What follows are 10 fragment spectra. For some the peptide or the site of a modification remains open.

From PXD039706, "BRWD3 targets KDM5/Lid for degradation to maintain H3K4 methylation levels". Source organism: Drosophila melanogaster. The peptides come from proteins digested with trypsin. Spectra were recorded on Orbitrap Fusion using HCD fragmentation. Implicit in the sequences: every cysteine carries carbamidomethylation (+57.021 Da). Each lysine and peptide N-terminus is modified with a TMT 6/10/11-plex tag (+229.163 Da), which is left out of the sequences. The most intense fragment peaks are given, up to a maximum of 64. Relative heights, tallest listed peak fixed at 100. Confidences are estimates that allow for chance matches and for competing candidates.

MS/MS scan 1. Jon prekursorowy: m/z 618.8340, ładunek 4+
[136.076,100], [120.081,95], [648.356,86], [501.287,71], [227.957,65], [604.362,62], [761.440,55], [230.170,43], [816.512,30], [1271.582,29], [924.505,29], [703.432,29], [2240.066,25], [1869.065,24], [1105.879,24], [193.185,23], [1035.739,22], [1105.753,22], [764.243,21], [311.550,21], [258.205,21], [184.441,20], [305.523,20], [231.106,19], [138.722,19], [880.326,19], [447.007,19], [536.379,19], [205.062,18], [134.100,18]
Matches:
  DGVFIYFEDNAGVIVNNK: fairly high
PTMs: only the fixed ones
Peak assignments: 120.081: immonium F, 136.076: immonium Y, 230.170: whole tag, 501.287: b3, 604.362: y3, 648.356: b4, 703.432: y4, 761.440: b5, 816.512: y5, 924.505: b6

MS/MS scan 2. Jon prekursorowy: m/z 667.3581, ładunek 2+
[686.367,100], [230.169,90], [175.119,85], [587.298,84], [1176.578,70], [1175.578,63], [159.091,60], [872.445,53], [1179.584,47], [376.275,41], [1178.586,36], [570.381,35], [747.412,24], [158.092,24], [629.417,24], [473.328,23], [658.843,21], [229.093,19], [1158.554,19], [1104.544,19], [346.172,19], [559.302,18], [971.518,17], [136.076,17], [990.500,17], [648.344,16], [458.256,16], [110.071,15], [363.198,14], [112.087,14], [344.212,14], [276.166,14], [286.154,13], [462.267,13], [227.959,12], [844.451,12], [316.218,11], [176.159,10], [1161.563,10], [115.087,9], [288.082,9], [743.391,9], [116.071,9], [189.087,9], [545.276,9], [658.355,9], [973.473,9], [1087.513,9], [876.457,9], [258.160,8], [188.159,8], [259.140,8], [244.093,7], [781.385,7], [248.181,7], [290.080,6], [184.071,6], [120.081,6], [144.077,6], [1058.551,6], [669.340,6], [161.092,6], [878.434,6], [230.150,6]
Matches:
  NNEVWVSTR: high
PTMs: only the fixed ones
Peak assignments: 112.087: immonium R-NH3, 158.092: y1-NH3, 159.091: immonium W, 161.092: internal-ST-CO, 175.119: y1, 189.087: internal-ST, 230.169: whole tag, 244.093: internal-NE, 258.160: internal-VW-CO, 259.140: y2-NH3, 276.166: y2, 286.154: internal-VW, 316.218: a1, 344.212: b1, 346.172: y3-NH3, 363.198: y3, 458.256: b2, 462.267: y4, 559.302: a3, 587.298: b3, 648.344: y5, 658.355: precursor-H2O 2+, 658.843: precursor-NH3 2+, 669.340: b4-NH3, 686.367: b4, 747.412: y6, 844.451: a5, 872.445: b5, 876.457: y7, 971.518: b6, 973.473: y8-NH3, 990.500: y8, 1058.551: b7

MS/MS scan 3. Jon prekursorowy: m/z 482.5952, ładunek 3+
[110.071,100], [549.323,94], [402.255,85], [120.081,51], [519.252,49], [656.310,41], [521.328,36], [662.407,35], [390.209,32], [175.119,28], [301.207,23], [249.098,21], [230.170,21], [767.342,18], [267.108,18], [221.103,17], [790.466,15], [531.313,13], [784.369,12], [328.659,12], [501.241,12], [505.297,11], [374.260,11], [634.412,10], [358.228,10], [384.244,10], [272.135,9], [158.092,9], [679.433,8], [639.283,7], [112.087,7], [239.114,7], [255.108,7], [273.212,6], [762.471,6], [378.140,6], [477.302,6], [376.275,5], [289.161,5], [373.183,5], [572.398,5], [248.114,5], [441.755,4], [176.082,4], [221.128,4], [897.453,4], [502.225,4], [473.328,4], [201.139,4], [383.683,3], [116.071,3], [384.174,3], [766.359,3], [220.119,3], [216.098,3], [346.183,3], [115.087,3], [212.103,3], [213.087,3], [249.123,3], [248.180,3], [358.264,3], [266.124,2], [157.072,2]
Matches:
  ATFLQHETNR: high
PTMs: only the fixed ones
Peak assignments: 110.071: immonium H, 112.087: immonium R-NH3, 120.081: immonium F, 158.092: y1-NH3, 175.119: y1, 216.098: internal-TN, 221.128: internal-TF-CO, 230.170: whole tag, 239.114: internal-HE-CO, 249.098: internal-HE-H2O, 249.123: internal-TF, 266.124: internal-QH, 267.108: internal-HE, 272.135: y2-NH3, 273.212: a1, 289.161: y2, 301.207: b1, 328.659: y5 2+, 373.183: y3-NH3, 374.260: a2, 383.683: y6-H2O 2+, 384.174: y6-NH3 2+, 384.244: b2-H2O, 390.209: y3, 402.255: b2, 501.241: y4-H2O, 502.225: y4-NH3, 519.252: y4, 521.328: a3, 531.313: b3-H2O, 549.323: b3, 634.412: a4, 639.283: y5-NH3, 656.310: y5, 662.407: b4, 762.471: a5, 766.359: y6-H2O, 767.342: y6-NH3, 784.369: y6, 790.466: b5, 897.453: y7

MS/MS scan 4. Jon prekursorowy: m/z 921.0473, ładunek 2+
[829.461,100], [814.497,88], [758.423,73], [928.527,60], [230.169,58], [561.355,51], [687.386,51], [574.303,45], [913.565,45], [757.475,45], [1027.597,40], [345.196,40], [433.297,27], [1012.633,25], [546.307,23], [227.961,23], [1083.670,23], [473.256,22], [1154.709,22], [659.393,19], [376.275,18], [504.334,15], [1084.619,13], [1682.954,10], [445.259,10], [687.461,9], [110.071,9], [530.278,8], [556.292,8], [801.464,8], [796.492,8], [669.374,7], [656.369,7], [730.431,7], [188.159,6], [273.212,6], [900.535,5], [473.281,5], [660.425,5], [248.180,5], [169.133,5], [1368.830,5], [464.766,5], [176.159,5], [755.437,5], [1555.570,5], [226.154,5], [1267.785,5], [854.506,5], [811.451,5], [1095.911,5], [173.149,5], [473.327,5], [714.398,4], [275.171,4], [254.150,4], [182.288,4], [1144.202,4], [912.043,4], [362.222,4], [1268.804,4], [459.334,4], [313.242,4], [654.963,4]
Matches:
  DQTLAAVVGPVGAGK: high
PTMs: only the fixed ones
Peak assignments: 230.169: whole tag, 254.150: internal-VGP, 345.196: b1, 376.275: y1, 433.297: y2, 445.259: a2, 473.256: b2, 504.334: y3, 546.307: a3, 556.292: b3-H2O, 561.355: y4, 574.303: b3, 659.393: a4, 660.425: y5, 669.374: b4-H2O, 687.386: b4, 730.431: a5, 757.475: y6, 758.423: b5, 801.464: a6, 811.451: b6-H2O, 814.497: y7, 829.461: b6, 900.535: a7, 912.043: precursor-H2O 2+, 913.565: y8, 928.527: b7, 1012.633: y9, 1027.597: b8, 1083.670: y10, 1084.619: b9, 1154.709: y11, 1267.785: y12, 1368.830: y13

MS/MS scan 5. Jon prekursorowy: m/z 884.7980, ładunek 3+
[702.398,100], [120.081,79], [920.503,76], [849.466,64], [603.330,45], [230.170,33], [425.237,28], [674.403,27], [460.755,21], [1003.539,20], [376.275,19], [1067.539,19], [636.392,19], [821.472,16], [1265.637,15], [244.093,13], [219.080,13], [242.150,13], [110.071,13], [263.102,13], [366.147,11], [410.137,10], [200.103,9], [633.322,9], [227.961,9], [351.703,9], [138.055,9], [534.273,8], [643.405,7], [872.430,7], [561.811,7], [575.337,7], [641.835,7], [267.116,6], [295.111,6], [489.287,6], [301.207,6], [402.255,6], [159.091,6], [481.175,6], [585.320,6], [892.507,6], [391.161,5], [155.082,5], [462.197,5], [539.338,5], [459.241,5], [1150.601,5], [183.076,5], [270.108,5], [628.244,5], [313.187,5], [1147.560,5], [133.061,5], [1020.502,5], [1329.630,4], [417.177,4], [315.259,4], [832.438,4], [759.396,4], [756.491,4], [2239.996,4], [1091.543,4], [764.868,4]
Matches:
  NDLGENFAGLNQSLQWPYK: fairly high
PTMs: only the fixed ones
Peak assignments: 120.081: immonium F, 159.091: immonium W, 230.170: whole tag, 376.275: y1, 459.241: b2, 539.338: y2, 636.392: y3, 872.430: b6, 1147.560: b9

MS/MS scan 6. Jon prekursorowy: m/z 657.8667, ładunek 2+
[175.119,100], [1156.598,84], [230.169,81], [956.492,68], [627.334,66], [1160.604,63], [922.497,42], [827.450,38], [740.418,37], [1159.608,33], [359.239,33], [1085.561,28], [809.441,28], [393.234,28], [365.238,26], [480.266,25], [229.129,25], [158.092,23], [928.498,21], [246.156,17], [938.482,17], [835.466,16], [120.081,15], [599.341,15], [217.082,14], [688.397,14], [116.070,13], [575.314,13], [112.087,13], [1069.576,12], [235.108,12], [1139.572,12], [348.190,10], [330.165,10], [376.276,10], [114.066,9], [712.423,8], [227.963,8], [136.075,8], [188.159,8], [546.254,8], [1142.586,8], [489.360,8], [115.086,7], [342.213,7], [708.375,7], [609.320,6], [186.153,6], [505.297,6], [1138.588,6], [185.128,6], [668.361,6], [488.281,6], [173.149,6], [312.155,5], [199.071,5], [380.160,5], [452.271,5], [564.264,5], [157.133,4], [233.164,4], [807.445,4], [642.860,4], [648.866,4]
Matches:
  YSFISEIAR: high
PTMs: only the fixed ones
Peak assignments: 112.087: immonium R-NH3, 120.081: immonium F, 136.075: immonium Y, 157.133: internal-IA-CO, 158.092: y1-NH3, 175.119: y1, 185.128: internal-IA, 199.071: internal-SE-H2O, 217.082: internal-SE, 229.129: y2-NH3, 230.169: whole tag, 235.108: internal-SF, 246.156: y2, 312.155: internal-ISE-H2O, 330.165: internal-ISE, 342.213: y3-NH3, 348.190: internal-SFI, 359.239: y3, 365.238: a1, 393.234: b1, 452.271: a2, 480.266: b2, 488.281: y4, 575.314: y5, 599.341: a3, 609.320: b3-H2O, 627.334: b3, 648.866: precursor-H2O 2+, 688.397: y6, 712.423: a4, 740.418: b4, 809.441: b5-H2O, 827.450: b5, 835.466: y7, 922.497: y8, 928.498: a6, 938.482: b6-H2O, 956.492: b6, 1069.576: b7

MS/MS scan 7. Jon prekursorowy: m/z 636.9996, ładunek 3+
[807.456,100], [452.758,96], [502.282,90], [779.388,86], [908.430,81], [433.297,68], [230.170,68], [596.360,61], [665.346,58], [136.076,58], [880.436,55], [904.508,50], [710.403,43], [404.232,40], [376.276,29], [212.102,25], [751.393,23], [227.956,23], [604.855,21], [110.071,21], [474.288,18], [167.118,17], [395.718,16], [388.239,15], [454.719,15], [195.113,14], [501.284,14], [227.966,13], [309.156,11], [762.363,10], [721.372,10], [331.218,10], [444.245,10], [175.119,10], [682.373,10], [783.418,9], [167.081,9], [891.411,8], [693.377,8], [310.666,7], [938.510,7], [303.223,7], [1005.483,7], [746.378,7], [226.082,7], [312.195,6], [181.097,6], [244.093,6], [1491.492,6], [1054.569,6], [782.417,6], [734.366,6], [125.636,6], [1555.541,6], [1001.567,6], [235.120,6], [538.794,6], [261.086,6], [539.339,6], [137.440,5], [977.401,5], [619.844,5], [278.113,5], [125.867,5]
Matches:
  TGNYNEPPPNYGK: high
PTMs: only the fixed ones
Peak assignments: 136.076: immonium Y, 167.118: internal-PP-CO, 195.113: internal-PP, 212.102: internal-PN, 226.082: internal-NE-H2O, 230.170: whole tag, 244.093: internal-NE, 278.113: internal-NY, 303.223: a1, 309.156: internal-PPN, 331.218: b1, 376.276: y1, 388.239: b2, 395.718: y5-NH3 2+, 404.232: y5 2+, 433.297: y2, 444.245: y6-NH3 2+, 452.758: y6 2+, 474.288: a3, 501.284: y7 2+, 502.282: b3, 596.360: y3, 665.346: b4, 693.377: y4-NH3, 710.403: y4, 751.393: a5, 762.363: b5-NH3, 779.388: b5, 807.456: y5, 880.436: a6, 891.411: b6-NH3, 904.508: y6, 908.430: b6, 1001.567: y7, 1005.483: b7

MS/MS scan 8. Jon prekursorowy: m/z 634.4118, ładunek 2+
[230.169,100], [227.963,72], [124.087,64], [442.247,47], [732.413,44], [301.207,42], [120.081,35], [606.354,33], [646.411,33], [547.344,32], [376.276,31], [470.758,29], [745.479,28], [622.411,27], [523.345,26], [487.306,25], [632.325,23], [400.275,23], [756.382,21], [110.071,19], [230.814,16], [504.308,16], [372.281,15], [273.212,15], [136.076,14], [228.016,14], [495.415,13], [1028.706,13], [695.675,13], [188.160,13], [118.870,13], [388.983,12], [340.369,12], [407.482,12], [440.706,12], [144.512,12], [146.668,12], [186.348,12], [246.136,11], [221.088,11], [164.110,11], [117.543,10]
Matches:
  AVFVVFK: high
PTMs: only the fixed ones
Peak assignments: 120.081: immonium F, 230.169: whole tag, 273.212: a1, 301.207: b1, 372.281: a2, 376.276: y1, 400.275: b2, 523.345: y2, 547.344: b3, 622.411: y3, 646.411: b4, 745.479: b5

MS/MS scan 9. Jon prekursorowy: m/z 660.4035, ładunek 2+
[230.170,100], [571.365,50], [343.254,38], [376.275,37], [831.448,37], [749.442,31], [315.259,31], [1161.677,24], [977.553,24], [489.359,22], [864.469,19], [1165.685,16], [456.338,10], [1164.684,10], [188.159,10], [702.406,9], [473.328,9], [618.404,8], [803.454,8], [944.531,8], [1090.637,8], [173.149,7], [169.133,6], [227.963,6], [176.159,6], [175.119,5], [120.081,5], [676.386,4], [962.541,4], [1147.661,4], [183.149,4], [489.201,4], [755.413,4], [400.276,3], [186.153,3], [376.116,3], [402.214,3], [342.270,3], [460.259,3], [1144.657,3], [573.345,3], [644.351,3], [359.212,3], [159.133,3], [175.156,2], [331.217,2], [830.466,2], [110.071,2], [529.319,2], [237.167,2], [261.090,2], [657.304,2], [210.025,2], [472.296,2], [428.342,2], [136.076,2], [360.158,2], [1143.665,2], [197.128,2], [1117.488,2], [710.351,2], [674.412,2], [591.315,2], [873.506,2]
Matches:
  IIDMEIK: high
PTMs: only the fixed ones
Peak assignments: 230.170: whole tag, 261.090: internal-ME, 315.259: a1, 343.254: b1, 360.158: internal-IDM, 376.116: internal-DME, 376.275: y1, 428.342: a2, 456.338: b2, 489.201: internal-IDME, 489.359: y2, 571.365: b3, 618.404: y3, 674.412: a4, 702.406: b4, 749.442: y4, 803.454: a5, 831.448: b5, 864.469: y5, 944.531: b6, 977.553: y6

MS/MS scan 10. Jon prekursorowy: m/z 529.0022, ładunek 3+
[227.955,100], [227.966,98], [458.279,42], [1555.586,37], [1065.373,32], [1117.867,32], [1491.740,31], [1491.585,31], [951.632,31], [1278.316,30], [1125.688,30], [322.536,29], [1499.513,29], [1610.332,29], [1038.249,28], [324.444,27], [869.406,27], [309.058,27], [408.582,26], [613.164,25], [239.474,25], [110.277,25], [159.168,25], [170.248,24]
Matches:
  LDIVVIGSVVVSR: low
Peak assignments: 458.279: b2, 1125.688: b9